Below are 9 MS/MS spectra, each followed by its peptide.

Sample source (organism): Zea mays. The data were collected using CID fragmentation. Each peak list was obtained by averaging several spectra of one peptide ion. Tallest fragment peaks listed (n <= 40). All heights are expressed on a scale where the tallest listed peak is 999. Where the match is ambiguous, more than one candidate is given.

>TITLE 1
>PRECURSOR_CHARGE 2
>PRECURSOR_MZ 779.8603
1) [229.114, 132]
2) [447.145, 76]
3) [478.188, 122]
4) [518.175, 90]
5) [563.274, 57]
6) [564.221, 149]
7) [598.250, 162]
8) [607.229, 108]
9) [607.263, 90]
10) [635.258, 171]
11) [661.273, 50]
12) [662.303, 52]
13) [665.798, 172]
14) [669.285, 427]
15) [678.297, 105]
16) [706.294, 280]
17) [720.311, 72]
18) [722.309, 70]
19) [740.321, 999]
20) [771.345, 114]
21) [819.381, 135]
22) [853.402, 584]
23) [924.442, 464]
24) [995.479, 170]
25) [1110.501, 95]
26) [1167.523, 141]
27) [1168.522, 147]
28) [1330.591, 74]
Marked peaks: 740.32 (y8); 853.40 (y9); 924.44 (y10); 669.29 (y7); 706.29 (b7); 665.80 (y14++); 635.26 (b6); 995.48 (y11); 598.25 (y6); 564.22 (b5); 1168.52 (y13 M+1); 1167.52 (y13); 819.38 (b8); 229.11 (b2); 771.35 (prec-NH3++); 678.30 (a7); 1110.50 (y12); 607.26 (a6); 1330.59 (y14); 722.31 (y8-H2O)
Sequence: VEYGDAAIAADQAGAH
Assignment confidence: 99%
Other contenders: none close
Calculated monoisotopic mass: 1557.7059 Da
Bond coverage: 9 of 15

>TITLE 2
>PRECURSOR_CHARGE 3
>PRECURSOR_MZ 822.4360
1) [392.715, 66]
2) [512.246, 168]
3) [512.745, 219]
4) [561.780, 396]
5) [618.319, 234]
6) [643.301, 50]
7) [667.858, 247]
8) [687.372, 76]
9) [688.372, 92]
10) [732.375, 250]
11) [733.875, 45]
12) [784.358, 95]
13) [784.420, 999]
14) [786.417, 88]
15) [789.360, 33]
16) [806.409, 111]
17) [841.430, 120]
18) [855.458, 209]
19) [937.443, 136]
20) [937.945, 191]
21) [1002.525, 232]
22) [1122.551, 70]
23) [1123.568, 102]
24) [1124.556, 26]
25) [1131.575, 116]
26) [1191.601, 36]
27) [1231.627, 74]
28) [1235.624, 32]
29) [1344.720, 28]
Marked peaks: 784.42 (y8); 561.78 (b11++); 732.38 (b14++); 667.86 (b13++); 618.32 (b12++); 1002.53 (y10); 855.46 (y9); 512.25 (b10++); 841.43 (b16++); 1131.58 (y11); 784.36 (b7); 687.37 (y7); 1122.55 (b11); 392.72 (y8++); 1235.62 (b12)
Sequence: VAQHFSNPAAVIVEFAPGATVPSR
Assignment confidence: 90%
Other contenders: none close
Calculated monoisotopic mass: 2464.2863 Da
Bond coverage: 9 of 23

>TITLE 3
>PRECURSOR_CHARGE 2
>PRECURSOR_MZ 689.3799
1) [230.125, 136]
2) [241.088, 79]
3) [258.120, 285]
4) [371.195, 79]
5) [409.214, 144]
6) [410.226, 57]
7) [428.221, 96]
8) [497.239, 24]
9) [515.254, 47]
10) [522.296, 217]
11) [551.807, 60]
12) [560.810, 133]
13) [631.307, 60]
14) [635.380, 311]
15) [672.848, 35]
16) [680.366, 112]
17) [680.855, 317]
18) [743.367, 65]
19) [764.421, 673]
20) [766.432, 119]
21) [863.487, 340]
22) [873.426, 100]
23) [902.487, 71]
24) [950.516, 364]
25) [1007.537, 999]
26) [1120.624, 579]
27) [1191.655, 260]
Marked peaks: 1007.54 (y9); 764.42 (y6); 1120.62 (y10); 950.52 (y8); 863.49 (y7); 680.86 (prec-NH3++); 635.38 (y5); 258.12 (b2); 1191.66 (y11); 522.30 (y4); 409.21 (y3); 230.13 (a2); 560.81 (y10++); 680.37 (prec-H2O++); 428.22 (b4); 743.37 (b7); 551.81 (y10-H2O++); 515.25 (b5); 497.24 (b5-H2O)
Sequence: WALGSVEILFSR
Assignment confidence: 99%
Other contenders: none close
Calculated monoisotopic mass: 1376.7452 Da
Bond coverage: 9 of 11

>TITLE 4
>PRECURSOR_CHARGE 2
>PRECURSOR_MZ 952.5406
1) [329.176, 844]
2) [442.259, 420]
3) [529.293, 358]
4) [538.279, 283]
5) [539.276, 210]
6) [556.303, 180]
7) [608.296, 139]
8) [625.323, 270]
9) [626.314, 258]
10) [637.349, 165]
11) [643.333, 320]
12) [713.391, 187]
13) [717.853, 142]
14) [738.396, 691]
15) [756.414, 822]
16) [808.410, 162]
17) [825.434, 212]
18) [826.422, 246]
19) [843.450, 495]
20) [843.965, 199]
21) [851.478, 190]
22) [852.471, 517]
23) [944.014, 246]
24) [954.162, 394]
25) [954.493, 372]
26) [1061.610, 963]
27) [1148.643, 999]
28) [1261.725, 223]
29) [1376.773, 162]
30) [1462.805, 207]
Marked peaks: 1148.64 (y10); 1061.61 (y9); 329.18 (b3); 756.41 (b7); 738.40 (y6); 852.47 (y15++); 843.45 (b8); 442.26 (b4); 529.29 (b5); 643.33 (b6); 538.28 (y4); 625.32 (b6-H2O); 626.31 (b6-NH3); 826.42 (b8-NH3); 944.01 (prec-NH3++); 1261.73 (y11); 825.43 (b8-H2O); 539.28 (y4 M+1); 1462.81 (y13); 843.97 (y15-NH3++); 851.48 (y7); 637.35 (y5)
Sequence: TVQISNLSPLLTVDYIK
Assignment confidence: 99%
Other contenders: none close
Calculated monoisotopic mass: 1903.0666 Da
Bond coverage: 11 of 16

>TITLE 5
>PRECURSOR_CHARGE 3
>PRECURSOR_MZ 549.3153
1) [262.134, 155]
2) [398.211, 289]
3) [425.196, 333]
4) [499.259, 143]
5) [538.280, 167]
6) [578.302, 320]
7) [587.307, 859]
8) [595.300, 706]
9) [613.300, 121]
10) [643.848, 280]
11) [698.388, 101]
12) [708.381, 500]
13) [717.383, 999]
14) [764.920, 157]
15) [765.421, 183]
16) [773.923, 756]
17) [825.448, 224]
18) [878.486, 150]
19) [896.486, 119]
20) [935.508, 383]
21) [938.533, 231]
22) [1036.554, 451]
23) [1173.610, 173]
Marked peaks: 717.38 (y13++); 587.31 (y11++); 773.92 (y14++); 595.30 (y5); 708.38 (y6); 1036.55 (y10); 935.51 (y9); 425.20 (y3); 578.30 (y11-H2O++); 398.21 (internal FIH); 643.85 (y12++); 938.53 (b9); 825.45 (b8); 765.42 (y14-H2O++ M+1); 1173.61 (y11); 538.28 (y4); 764.92 (y14-H2O++); 262.13 (y2); 878.49 (y8); 499.26 (internal FIHT)
Sequence: VLFIHTGGLLGLYDK
Assignment confidence: 99%
Other contenders: none close
Calculated monoisotopic mass: 1644.9239 Da
Bond coverage: 13 of 14

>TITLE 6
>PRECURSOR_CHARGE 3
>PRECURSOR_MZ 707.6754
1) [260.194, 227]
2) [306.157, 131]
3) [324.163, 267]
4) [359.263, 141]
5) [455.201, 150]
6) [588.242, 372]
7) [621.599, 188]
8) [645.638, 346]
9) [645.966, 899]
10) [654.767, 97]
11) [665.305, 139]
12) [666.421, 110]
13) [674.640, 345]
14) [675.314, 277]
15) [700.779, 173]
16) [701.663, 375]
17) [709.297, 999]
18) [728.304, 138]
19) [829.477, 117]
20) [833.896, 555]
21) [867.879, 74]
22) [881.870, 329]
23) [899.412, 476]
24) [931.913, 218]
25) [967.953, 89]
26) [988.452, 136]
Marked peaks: 833.90 (y15++); 899.41 (y16++); 701.66 (prec-H2O+++); 645.64 (y17+++); 674.64 (y18+++); 881.87 (b16++); 324.16 (b3); 260.19 (y2); 455.20 (b4); 359.26 (y3); 728.30 (b13++); 306.16 (b3-H2O); 829.48 (y7); 666.42 (y6); 967.95 (y17++)
Sequence: VSHMGTSTHC(cam)GHYVAHVLK
Assignment confidence: 90%
Other contenders: none close
Calculated monoisotopic mass: 2120.0044 Da
Bond coverage: 8 of 18

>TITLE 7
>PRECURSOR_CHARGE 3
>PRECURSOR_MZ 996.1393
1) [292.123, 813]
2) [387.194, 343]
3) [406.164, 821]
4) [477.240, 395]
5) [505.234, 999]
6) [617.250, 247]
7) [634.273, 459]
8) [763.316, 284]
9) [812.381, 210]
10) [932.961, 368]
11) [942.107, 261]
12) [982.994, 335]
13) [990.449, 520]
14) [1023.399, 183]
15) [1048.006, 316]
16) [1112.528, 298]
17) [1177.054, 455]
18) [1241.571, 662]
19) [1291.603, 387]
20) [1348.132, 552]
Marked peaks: 505.23 (b4); 406.16 (b3); 292.12 (b2); 1241.57 (y21++); 1348.13 (y23++); 990.45 (prec-NH3+++); 634.27 (b5); 1177.05 (y20++); 477.24 (a4); 1291.60 (b22-H2O++); 932.96 (y16++); 387.19 (y3); 1048.01 (y18++); 1112.53 (y19++); 763.32 (b6); 617.25 (b5-NH3); 812.38 (y14++); 1023.40 (b8)
Sequence: YQNVEEEMVQLLQLAIDC(cam)SAQHPDR
Assignment confidence: 90%
Other contenders: none close
Calculated monoisotopic mass: 2985.3961 Da
Bond coverage: 10 of 24

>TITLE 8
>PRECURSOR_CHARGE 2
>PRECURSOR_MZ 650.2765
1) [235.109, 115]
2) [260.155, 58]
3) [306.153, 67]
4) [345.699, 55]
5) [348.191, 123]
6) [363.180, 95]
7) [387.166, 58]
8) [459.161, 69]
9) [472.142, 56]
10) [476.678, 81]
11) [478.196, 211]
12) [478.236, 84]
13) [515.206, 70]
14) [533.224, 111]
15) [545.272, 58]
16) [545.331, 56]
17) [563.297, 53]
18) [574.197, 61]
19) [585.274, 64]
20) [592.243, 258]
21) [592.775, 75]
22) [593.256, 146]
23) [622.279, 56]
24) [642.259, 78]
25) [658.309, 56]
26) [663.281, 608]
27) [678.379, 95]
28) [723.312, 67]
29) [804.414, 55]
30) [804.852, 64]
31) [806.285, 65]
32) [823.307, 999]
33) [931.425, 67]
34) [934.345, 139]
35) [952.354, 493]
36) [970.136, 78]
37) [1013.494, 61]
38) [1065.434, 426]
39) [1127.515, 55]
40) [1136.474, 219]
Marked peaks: 823.31 (y7); 663.28 (y6); 952.35 (y8); 1065.43 (y9); 592.24 (y5); 1136.47 (y10); 478.20 (y4); 593.26 (y5 M+1); 934.35 (y8-H2O); 348.19 (b3); 235.11 (b2); 533.22 (y9++); 363.18 (y3); 476.68 (y8++); 306.15 (y2); 806.29 (y7-NH3)
Sequence: YALEC(cam)ANDGMR
Assignment confidence: 99%
Other contenders: none close
Calculated monoisotopic mass: 1298.5384 Da
Bond coverage: 9 of 10

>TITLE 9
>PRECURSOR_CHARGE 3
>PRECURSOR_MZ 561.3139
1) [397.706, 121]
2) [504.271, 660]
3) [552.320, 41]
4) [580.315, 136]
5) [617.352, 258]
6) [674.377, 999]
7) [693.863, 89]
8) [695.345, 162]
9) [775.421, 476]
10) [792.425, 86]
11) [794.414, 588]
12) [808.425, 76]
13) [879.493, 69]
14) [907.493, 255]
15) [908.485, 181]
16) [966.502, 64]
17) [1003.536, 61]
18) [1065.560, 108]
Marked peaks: 674.38 (y6); 504.27 (y4); 794.41 (b7); 775.42 (y7); 617.35 (y5); 907.49 (b8); 908.49 (b8 M+1); 695.35 (internal PVHFVD); 580.32 (b5); 397.71 (b7++); 1065.56 (b10); 693.86 (y12++); 879.49 (a8); 1003.54 (y9); 552.32 (a5)
Sequence: VPVHFVDITGLSELR
Assignment confidence: 99%
Other contenders: none close
Calculated monoisotopic mass: 1680.9199 Da
Bond coverage: 8 of 14